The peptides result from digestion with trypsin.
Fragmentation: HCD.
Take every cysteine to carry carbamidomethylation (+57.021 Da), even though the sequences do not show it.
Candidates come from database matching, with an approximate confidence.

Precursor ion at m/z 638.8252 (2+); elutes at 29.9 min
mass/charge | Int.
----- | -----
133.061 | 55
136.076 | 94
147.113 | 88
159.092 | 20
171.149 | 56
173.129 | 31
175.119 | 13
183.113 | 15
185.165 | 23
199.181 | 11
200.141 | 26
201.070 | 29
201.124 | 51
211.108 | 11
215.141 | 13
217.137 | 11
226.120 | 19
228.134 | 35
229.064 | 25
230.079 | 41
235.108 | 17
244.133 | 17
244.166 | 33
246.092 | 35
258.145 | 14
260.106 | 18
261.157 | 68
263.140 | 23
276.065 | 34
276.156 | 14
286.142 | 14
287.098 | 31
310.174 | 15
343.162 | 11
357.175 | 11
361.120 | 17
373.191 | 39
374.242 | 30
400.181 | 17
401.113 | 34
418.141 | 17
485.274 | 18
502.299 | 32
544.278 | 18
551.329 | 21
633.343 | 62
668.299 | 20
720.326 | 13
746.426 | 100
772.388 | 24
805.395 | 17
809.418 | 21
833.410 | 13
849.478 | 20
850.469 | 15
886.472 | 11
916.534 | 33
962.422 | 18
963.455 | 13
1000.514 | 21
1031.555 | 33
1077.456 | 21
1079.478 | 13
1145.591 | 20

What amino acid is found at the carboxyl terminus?
K, lysine.

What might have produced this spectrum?
MNDGILMQINK (almost certain)

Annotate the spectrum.
mz,ion
147.113,y1
261.157,y2
374.242,y3
502.299,y4
633.343,y5
746.426,y6
916.534,y8
1031.555,y9
1145.591,y10
246.092,b2
361.120,b3
418.141,b4
244.133,y2-NH3
485.274,y4-NH3
229.064,b2-NH3
401.113,b4-NH3
286.142,DGI internal
287.098,NDG internal
373.191,LMQ internal

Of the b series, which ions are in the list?
b2, b3 and b4.

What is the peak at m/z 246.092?
The ion observed at m/z 246.092 is b2. It represents the first 2 residues (MN), charge 1+.

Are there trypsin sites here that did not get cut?
No, none.